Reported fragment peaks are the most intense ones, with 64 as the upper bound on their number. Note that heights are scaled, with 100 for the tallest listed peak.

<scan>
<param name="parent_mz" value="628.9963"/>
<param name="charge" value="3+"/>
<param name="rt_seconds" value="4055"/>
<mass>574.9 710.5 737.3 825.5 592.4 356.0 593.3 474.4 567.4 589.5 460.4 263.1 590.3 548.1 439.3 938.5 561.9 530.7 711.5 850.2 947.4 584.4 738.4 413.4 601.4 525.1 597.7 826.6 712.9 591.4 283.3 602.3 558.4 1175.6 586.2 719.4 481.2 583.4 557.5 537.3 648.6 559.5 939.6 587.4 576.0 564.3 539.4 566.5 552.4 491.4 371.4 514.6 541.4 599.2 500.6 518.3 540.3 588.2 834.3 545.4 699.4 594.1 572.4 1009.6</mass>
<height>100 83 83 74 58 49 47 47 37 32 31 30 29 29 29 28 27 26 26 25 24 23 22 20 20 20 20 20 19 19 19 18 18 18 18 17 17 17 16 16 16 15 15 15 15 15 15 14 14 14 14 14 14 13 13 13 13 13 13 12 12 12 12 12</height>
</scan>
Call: FEEALM[+15.9949]PLLDPPLEVR
Assignment confidence: highly likely
Could also be: none
PTMs: oxidation on M6
Monoisotopic mass: 1883.9703 Da
Intensity explained: 41%
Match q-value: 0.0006
Protein: Transcriptional regulator, TetR family (PP_5006, Q88D22)
Protein's organism: Pseudomonas putida
Neutral mass: 1883.967 Da
Matched peaks:
ion	m/z
y6^2+	356.0
y7^2+	413.4
b8^2+	474.4
b9^2+	530.7
y10^2+	574.9
y11^2+	648.6
y6	710.5
y6 isotope	711.5
b6	737.3
b6 isotope	738.4
y7	825.5
y7 isotope	826.6
y8	938.5
y8 isotope	939.6
b8	947.4
b10	1175.6

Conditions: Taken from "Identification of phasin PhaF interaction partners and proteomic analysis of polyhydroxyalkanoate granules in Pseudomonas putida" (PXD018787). This sample is of Pseudomonas putida KT2440 origin. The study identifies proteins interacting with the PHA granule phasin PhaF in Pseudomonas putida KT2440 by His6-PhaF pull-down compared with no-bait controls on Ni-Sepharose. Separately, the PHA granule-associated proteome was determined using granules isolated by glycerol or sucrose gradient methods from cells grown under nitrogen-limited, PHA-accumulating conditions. The sample: strain: KT2440; material: soluble cell lysate, Ni-Sepharose eluate; treatment: His6-PhaF bait pull-down; medium: M63 nitrogen-limited minimal medium with 15 mM sodium octanoate; time: 24 hours; extract: Ni-Sepharose affinity elution. The digest was prepared with trypsin. Instrument: LTQ Orbitrap Velos, CID. Low-resolution MS/MS; allow 0.5 m/z on fragment masses.